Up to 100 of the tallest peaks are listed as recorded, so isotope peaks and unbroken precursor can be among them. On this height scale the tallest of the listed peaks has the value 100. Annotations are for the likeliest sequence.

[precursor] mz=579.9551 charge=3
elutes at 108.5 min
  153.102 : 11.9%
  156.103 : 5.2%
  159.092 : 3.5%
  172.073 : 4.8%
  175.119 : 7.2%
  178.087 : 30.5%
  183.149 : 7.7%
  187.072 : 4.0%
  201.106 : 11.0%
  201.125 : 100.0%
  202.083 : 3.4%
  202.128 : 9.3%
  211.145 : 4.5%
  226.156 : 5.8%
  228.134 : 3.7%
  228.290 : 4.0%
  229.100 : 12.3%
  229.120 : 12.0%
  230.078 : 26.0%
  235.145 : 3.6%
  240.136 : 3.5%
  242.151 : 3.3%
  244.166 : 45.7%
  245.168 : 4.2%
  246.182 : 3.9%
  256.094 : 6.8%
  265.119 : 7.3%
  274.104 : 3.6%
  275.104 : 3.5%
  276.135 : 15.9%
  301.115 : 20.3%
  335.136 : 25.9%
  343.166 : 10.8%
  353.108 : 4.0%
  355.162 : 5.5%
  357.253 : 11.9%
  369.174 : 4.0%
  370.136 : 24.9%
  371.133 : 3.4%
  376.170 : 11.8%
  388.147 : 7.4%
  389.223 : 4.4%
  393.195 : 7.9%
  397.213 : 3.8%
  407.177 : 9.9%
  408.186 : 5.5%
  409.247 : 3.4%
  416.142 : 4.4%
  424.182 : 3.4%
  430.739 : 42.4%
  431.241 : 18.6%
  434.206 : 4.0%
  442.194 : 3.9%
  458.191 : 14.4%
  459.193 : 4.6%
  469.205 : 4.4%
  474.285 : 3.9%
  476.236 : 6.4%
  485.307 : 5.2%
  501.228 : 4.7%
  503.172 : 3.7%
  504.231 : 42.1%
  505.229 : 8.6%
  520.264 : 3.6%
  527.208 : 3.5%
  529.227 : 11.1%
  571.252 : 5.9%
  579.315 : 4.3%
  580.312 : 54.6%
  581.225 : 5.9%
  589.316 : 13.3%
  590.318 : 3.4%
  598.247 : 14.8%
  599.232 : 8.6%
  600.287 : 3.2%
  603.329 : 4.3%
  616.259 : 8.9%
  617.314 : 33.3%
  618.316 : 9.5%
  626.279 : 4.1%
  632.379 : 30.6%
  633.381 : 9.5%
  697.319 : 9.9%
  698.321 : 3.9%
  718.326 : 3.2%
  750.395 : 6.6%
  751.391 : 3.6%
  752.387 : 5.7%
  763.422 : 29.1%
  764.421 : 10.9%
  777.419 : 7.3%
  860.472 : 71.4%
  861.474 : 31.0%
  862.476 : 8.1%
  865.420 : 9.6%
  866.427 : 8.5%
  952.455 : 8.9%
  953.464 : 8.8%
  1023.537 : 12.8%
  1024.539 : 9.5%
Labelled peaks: 201.125 is a2; 860.472 is y7; 244.166 is y2; 430.739 is y7++; 504.231 is internal-PMFQ; 617.314 is internal-PMFQL; 861.474 is y7 isotope; 632.379 is y5; 763.422 is y6; 230.078 is internal-ND; 301.115 is internal-NDA; 431.241 is y7++ isotope; 276.135 is internal-FQ; 598.247 is b6-H2O; 458.191 is b4; 1023.537 is y8; 229.100 is internal-PM; 229.120 is b2; 357.253 is y3; 376.170 is internal-PMF; 529.227 is b5; 201.106 is internal-PM-CO; 764.421 is y6 isotope; 343.166 is b3; 407.177 is internal-MFQ; 697.319 is b7-H2O; 633.381 is y5 isotope; 1024.539 is y8 isotope; 618.316 is internal-PMFQL isotope; 202.128 is a2 isotope; 616.259 is b6; 599.232 is b6-NH3; 862.476 is y7 2nd isotope; 183.149 is internal-LP-CO; 388.147 is internal-NDAS; 256.094 is internal-DAS-H2O; 226.156 is y2-H2O; 485.307 is y4; 459.193 is b4 isotope; 211.145 is internal-LP; 389.223 is internal-FQL; 245.168 is y2 isotope; 187.072 is internal-DA; 698.321 is b7-H2O isotope; 228.134 is internal-IN; 274.104 is internal-DAS; 520.264 is internal-MFQL; 202.083 is internal-ND-CO; 242.151 is internal-QL
Match: DINDASVYPMFQLPK (0.99)
Precursor error: -0.5 ppm
Matched intensity: 67%
Protein: 40S ribosomal protein S26 (RpS26, Q5UAL7)
Protein positions: 52-66
Species: Bombyx mori
Measured neutral mass: 1736.843 Da
Stretches of unproven order: D1-I2, P14-K15

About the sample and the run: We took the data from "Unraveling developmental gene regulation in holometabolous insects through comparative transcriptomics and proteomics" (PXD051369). The material is from Bombyx mori. Conditions of this sample: material: whole animal; time: pupa, day 3 post-pupation; stage: pupa. Digestion enzyme: trypsin. Fragmentation was carried out by HCD, with Orbitrap Exploris 480 as the instrument.